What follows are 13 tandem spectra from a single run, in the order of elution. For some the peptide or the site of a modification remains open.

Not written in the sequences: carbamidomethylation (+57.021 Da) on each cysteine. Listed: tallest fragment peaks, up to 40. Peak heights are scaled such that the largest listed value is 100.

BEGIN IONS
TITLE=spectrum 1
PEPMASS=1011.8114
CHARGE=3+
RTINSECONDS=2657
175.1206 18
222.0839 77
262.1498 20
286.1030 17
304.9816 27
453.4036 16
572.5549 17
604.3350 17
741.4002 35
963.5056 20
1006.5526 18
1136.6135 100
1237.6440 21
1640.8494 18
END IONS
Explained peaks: {"y1": 175.1206, "y2": 262.1498, "y5": 604.3350, "y6": 741.4002, "y10": 1136.6135, "y11": 1237.6440, "y16": 1640.8494}
Top hit: SSSSEGGGTASTTPSVASSSATPNAIHTLQSR 0.60

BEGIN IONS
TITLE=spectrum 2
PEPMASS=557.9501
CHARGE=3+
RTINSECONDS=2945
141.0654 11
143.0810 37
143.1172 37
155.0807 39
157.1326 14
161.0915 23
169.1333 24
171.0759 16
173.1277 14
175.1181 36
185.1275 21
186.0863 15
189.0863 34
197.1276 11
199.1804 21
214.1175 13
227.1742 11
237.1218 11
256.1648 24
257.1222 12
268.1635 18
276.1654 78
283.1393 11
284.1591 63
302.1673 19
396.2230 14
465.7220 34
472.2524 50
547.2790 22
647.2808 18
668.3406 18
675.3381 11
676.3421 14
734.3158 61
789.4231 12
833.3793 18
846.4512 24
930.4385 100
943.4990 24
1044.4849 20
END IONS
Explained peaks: {"AA internal": 143.0810, "LA-CO internal": 157.1326, "a2": 161.0915, "PV-CO internal": 169.1333, "b2-H2O": 171.0759, "y1": 175.1181, "LA internal": 185.1275, "AN internal": 186.0863, "b2": 189.0863, "PV internal": 197.1276, "IL-CO internal": 199.1804, "AAA internal": 214.1175, "IL internal": 227.1742, "LAA internal": 256.1648, "AAN internal": 257.1222, "ANP internal": 283.1393, "b3-H2O": 284.1591, "b3": 302.1673, "y8++": 465.7220, "y5": 647.2808, "y6": 734.3158, "y7": 833.3793, "y8": 930.4385, "y9": 1044.4849}
Top hit: TSILAAANPVSGHYDR 0.99
PTMs: none | Molecular formula: C72H114N22O24 | Calculated mass: 1670.8376 Da | Share of listed intensity explained: 62% | Backbone bonds with an ion: 8 of 15 | Protein match: DNA replication licensing factor MCM6 (Mcm6, P97311)

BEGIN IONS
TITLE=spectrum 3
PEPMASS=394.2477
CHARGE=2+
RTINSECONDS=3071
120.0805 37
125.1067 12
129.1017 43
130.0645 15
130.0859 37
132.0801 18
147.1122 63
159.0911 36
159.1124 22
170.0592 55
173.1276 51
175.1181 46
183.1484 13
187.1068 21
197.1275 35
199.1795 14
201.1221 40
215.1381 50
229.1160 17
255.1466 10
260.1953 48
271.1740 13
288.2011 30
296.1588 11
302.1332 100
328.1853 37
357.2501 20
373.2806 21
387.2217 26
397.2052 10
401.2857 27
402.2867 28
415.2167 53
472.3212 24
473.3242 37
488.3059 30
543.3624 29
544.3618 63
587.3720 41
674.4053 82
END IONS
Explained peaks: {"y1-H2O": 129.1017, "y1-NH3": 130.0859, "y1": 147.1122, "a2": 173.1276, "b2": 201.1221, "y2": 260.1953, "SVD internal": 302.1332, "VDL internal": 328.1853, "y3": 373.2806, "a4": 387.2217, "b4-H2O": 397.2052, "b4": 415.2167, "y4": 488.3059, "y5": 587.3720, "y6": 674.4053}
Top hit: LSVDLIK 0.99
PTMs: none | Molecular formula: C36H66N8O11 | Calculated mass: 786.4851 Da | Share of listed intensity explained: 50% | Backbone bonds with an ion: 6 of 6

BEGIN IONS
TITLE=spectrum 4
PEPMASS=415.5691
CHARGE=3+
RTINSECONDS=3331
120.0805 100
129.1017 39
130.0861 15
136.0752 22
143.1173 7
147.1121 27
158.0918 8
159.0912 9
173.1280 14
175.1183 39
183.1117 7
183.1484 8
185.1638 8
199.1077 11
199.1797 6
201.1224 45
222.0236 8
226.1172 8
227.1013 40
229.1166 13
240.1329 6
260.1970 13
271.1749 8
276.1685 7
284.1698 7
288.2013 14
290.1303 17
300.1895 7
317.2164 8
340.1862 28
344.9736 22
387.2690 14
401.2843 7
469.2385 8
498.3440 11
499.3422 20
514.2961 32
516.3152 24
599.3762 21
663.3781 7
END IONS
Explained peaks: {"imm(F)": 120.0805, "y1-NH3": 158.0918, "y1": 175.1183, "b2-NH3": 226.1172, "y2-NH3": 271.1749, "y2": 288.2013, "PEI internal": 340.1862, "y3": 387.2690, "b4": 469.2385, "y4": 516.3152, "y5": 663.3781}
Top hit: NKPEIFEVIR 0.99
PTMs: none | Molecular formula: C57H93N15O16 | Calculated mass: 1243.6925 Da | Share of listed intensity explained: 36% | Backbone bonds with an ion: 6 of 9 | Protein match: Protein unc-13 homolog B (Unc13b, Q9Z1N9)

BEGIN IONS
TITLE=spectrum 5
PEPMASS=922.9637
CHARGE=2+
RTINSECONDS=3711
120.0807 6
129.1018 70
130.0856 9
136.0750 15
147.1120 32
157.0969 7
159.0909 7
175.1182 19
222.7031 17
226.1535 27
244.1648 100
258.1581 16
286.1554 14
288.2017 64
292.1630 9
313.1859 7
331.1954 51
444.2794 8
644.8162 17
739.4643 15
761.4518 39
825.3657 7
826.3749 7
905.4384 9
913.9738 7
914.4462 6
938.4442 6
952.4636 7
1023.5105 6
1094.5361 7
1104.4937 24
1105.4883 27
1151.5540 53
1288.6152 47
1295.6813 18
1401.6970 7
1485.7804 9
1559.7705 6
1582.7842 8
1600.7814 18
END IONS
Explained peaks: {"imm(Y)": 136.0750, "imm(W)": 159.0909, "y1": 175.1182, "a2": 258.1581, "b2": 286.1554, "y2": 288.2017, "y12++": 644.8162, "precursor-H2O++": 913.9738, "precursor-NH3++": 914.4462, "y8": 952.4636, "y9": 1023.5105, "y10": 1094.5361, "y11": 1151.5540, "y12": 1288.6152, "y13": 1401.6970, "y15": 1559.7705}
Top hit: WVGTIHGAAGTVYEDLR 0.99
PTMs: none | Molecular formula: C83H125N23O25 | Calculated mass: 1843.9217 Da | Share of listed intensity explained: 36% | Backbone bonds with an ion: 9 of 16 | Protein match: Ubiquitin-conjugating enzyme E2 C (Ube2c, Q9D1C1)

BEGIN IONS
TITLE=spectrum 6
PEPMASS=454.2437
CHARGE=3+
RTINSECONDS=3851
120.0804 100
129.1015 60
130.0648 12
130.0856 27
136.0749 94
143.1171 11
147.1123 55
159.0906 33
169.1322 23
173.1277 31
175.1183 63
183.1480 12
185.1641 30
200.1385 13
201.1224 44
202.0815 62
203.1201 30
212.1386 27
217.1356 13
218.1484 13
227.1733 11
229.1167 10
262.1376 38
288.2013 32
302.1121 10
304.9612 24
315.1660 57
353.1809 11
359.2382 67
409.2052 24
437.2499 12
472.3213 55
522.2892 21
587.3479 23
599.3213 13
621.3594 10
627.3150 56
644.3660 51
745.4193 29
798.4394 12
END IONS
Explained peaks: {"y1": 175.1183, "b2": 202.0815, "y2": 288.2013, "b3": 315.1660, "y3": 359.2382, "y4": 472.3213, "y5": 587.3479, "y6": 644.3660, "y7": 745.4193, "y8-H2O": 798.4394}
Top hit: SNLMVATGDLAIR 0.99
PTMs: none | Molecular formula: C57H101N17O19S | Calculated mass: 1359.7180 Da | Share of listed intensity explained: 34% | Backbone bonds with an ion: 9 of 12 | Protein match: Condensin complex subunit 1 (Ncapd2, Q8K2Z4)

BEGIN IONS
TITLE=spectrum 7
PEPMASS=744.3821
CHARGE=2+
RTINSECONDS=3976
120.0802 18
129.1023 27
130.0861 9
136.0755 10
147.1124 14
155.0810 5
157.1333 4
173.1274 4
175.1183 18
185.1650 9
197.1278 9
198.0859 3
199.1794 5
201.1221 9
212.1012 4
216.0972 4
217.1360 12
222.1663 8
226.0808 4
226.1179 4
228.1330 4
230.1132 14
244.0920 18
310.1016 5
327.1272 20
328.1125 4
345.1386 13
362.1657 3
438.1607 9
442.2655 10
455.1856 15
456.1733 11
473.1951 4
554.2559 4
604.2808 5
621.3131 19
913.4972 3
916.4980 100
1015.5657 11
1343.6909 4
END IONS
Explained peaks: {"imm(Y)": 136.0755, "y1": 175.1183, "VP internal": 197.1278, "TQ-H2O internal": 212.1012, "a2": 216.0972, "b2-H2O": 226.0808, "QV internal": 228.1330, "TQ internal": 230.1132, "b2": 244.0920, "b3-H2O": 327.1272, "b3-NH3": 328.1125, "b3": 345.1386, "b4-H2O": 455.1856, "b4-NH3": 456.1733, "b4": 473.1951, "b5-H2O": 554.2559, "y4-NH3": 604.2808, "y4": 621.3131, "y7": 916.4980, "y8": 1015.5657}
Top hit: QDTQVPVVPYWR 0.99
PTMs: none | Molecular formula: C69H102N18O19 | Calculated mass: 1486.7569 Da | Share of listed intensity explained: 64% | Backbone bonds with an ion: 6 of 11 | Protein match: MKIAA0225 protein (Nup205, Q6ZQG1)

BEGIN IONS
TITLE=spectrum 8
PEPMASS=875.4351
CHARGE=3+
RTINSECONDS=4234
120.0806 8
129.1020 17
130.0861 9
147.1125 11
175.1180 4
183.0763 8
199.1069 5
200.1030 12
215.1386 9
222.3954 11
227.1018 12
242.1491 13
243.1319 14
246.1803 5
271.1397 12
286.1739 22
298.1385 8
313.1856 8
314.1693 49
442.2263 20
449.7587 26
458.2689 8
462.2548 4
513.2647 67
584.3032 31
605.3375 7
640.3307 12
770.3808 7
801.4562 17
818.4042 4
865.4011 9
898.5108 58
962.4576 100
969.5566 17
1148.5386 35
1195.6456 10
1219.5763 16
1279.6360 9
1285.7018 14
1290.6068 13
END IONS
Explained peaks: {"imm(F)": 120.0806, "y1": 175.1180, "a2": 215.1386, "b2": 243.1319, "a3": 286.1739, "PEA internal": 298.1385, "b3": 314.1693, "y8++": 449.7587, "y4": 458.2689, "y5": 605.3375, "y7": 801.4562, "y8": 898.5108, "y11": 1195.6456}
Top hit: LEAGGPYKPWSENPEAPPVFPSVR 0.90
PTMs: none | Molecular formula: C122H178N30O35 | Calculated mass: 2623.3071 Da | Share of listed intensity explained: 33% | Backbone bonds with an ion: 8 of 23 | Protein match: Centrosomal P4.1-associated protein (Cpap, Q569L8)

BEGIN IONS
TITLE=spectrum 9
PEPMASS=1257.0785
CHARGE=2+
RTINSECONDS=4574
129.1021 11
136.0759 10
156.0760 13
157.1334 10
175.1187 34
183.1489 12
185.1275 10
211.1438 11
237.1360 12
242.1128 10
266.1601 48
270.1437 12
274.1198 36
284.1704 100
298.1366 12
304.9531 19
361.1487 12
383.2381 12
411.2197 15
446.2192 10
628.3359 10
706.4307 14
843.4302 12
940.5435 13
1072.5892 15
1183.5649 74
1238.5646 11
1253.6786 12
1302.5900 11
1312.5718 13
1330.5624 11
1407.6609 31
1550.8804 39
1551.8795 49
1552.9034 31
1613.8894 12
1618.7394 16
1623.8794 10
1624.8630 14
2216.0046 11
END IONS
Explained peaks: {"y1-H2O": 129.1021, "y2-H2O": 266.1601, "b2": 274.1198, "y2": 284.1704, "b3": 361.1487, "y3": 383.2381, "y7": 843.4302, "y10": 1183.5649, "a11": 1302.5900, "b11-H2O": 1312.5718, "b11": 1330.5624, "y12": 1407.6609}
Top hit: ICSWSLDMLSHPQDSMELVHK 0.90
PTMs: only the fixed ones | Molecular formula: C108H169N29O34S3 | Calculated mass: 2512.1549 Da | Share of listed intensity explained: 45% | Backbone bonds with an ion: 7 of 20 | Protein match: Cytoplasmic dynein 1 intermediate chain 2 (Dync1i2, O88487)

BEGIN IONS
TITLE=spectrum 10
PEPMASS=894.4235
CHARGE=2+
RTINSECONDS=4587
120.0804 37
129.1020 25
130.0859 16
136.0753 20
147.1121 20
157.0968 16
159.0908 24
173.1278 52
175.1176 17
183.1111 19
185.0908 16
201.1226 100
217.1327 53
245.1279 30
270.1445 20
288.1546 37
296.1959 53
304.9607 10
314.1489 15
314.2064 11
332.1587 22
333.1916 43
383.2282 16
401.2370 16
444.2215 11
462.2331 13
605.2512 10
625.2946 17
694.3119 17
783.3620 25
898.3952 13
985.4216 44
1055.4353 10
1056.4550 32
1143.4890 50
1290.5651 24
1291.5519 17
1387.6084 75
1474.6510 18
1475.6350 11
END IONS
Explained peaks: {"imm(F)": 120.0804, "y1-H2O": 129.1020, "y1-NH3": 130.0859, "imm(Y)": 136.0753, "y1": 147.1121, "SP-CO internal": 157.0968, "imm(W)": 159.0908, "a2": 173.1278, "b2-H2O": 183.1111, "SP internal": 185.0908, "b2": 201.1226, "PF-CO internal": 217.1327, "PF internal": 245.1279, "SLS-H2O internal": 270.1445, "SLS internal": 288.1546, "b3-H2O": 296.1959, "SPF-H2O internal": 314.1489, "b3": 314.2064, "SPF internal": 332.1587, "y2": 333.1916, "b4-H2O": 383.2282, "b4": 401.2370, "y3-H2O": 444.2215, "y3": 462.2331, "PFSASD internal": 605.2512, "y4": 625.2946, "y12++": 694.3119, "y6": 783.3620, "y7": 898.3952, "y8": 985.4216, "y9": 1056.4550, "y10": 1143.4890, "y11": 1290.5651, "y12": 1387.6084, "y13": 1474.6510}
Top hit: ISLSPFSASDSAYEWK 0.99
PTMs: none | Molecular formula: C82H118N18O27 | Calculated mass: 1786.8414 Da | Share of listed intensity explained: 94% | Backbone bonds with an ion: 13 of 15 | Protein match: Endoribonuclease Dicer (Dicer1, Q8R418)

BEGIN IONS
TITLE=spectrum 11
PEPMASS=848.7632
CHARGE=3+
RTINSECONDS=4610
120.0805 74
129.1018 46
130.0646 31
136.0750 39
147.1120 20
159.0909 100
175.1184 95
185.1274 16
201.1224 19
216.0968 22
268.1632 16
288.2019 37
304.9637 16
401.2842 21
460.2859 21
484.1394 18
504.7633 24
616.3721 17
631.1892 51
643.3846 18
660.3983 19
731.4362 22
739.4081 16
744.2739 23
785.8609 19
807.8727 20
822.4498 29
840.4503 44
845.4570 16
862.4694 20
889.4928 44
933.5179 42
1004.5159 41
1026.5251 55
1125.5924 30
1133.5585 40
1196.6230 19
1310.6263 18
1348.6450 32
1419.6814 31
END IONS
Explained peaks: {"imm(W)": 159.0909, "y1": 175.1184, "SL internal": 201.1224, "SQ internal": 216.0968, "PLG internal": 268.1632, "y2": 288.2019, "y3": 401.2842, "b9-H2O++": 504.7633, "b7": 739.4081, "b8-H2O": 822.4498, "b8": 840.4503, "y7": 889.4928, "y8": 1004.5159, "b9": 1026.5251, "b10": 1125.5924, "y9": 1133.5585, "b11": 1196.6230, "y11": 1348.6450, "y12": 1419.6814}
Top hit: RPLGDSLTWVASQEDTNCILLR 0.99
PTMs: only the fixed ones | Molecular formula: C109H178N32O36S | Calculated mass: 2543.2802 Da | Share of listed intensity explained: 56% | Backbone bonds with an ion: 11 of 21 | Protein match: Protein Mis18-alpha (Mis18a, Q9CZJ6)

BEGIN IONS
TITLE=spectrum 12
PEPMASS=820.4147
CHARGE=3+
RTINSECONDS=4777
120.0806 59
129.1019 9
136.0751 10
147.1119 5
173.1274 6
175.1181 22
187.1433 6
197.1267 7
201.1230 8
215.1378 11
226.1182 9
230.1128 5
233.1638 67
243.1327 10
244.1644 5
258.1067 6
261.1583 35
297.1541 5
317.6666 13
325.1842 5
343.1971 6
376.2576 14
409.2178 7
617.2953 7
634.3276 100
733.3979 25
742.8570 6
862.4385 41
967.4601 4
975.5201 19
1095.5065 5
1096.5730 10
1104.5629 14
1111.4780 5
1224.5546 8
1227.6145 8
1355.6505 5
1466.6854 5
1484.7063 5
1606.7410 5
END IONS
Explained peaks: {"imm(F)": 120.0806, "imm(Y)": 136.0751, "y1": 175.1181, "LT-CO internal": 187.1433, "VP internal": 197.1267, "LT internal": 215.1378, "PQ internal": 226.1182, "TQ internal": 230.1128, "a2": 233.1638, "EL internal": 243.1327, "QE internal": 258.1067, "b2": 261.1583, "PQA internal": 297.1541, "y5++": 317.6666, "VPQ internal": 325.1842, "LTQ internal": 343.1971, "y3": 409.2178, "y5-NH3": 617.2953, "y5": 634.3276, "y6": 733.3979, "b12++": 742.8570, "y7": 862.4385, "y8": 975.5201, "b9": 1096.5730, "y9": 1104.5629, "b10": 1227.6145, "b12": 1484.7063, "y13": 1606.7410}
Top hit: FILTQLHQDMQELEVPQAYR 0.99
PTMs: none | Molecular formula: C110H171N29O33S | Calculated mass: 2458.2315 Da | Share of listed intensity explained: 87% | Backbone bonds with an ion: 11 of 19 | Protein match: PAN2-PAN3 deadenylation complex catalytic subunit Pan2 (Pan2, Q8BGF7)

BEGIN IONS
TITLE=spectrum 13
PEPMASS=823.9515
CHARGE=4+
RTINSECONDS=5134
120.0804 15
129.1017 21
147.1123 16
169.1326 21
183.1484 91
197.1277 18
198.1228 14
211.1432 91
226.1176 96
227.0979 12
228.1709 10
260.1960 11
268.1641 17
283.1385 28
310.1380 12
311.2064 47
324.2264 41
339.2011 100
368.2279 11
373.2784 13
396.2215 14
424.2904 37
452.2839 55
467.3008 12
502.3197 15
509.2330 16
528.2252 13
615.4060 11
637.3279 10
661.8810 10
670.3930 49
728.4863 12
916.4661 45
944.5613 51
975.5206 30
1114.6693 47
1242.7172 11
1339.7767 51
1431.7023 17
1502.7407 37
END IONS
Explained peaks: {"y1-H2O": 129.1017, "y1": 147.1123, "PV-CO internal": 169.1326, "PI-CO internal": 183.1484, "PV internal": 197.1277, "a3": 198.1228, "PI internal": 211.1432, "b3": 226.1176, "y2": 260.1960, "PVA internal": 268.1641, "PQG internal": 283.1385, "a4": 311.2064, "PII internal": 324.2264, "b4": 339.2011, "AAKP internal": 368.2279, "y3": 373.2784, "PQGI internal": 396.2215, "a5": 424.2904, "b5": 452.2839, "y4": 502.3197, "PGGPEA internal": 509.2330, "PETEA internal": 528.2252, "y5": 615.4060, "y12-NH3++": 661.8810, "y12++": 670.3930, "y6": 728.4863, "y8": 944.5613, "y10": 1114.6693, "y11": 1242.7172, "y12": 1339.7767}
Top hit: GAPIIPVAAKPGGPEAPETEAPQGISELIELLK 0.90
PTMs: none | Molecular formula: C149H246N36O47 | Calculated mass: 3291.7966 Da | Share of listed intensity explained: 84% | Backbone bonds with an ion: 13 of 32 | Protein match: Selenocysteine-specific elongation factor (Eefsec, Q9JHW4)

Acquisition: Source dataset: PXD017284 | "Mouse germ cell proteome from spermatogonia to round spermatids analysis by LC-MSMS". Source organism: Mus musculus. The sample: material: male germ cells; fraction: fraction 3. Peptides were produced with trypsin as the protease. These are HCD spectra acquired on Q Exactive HF.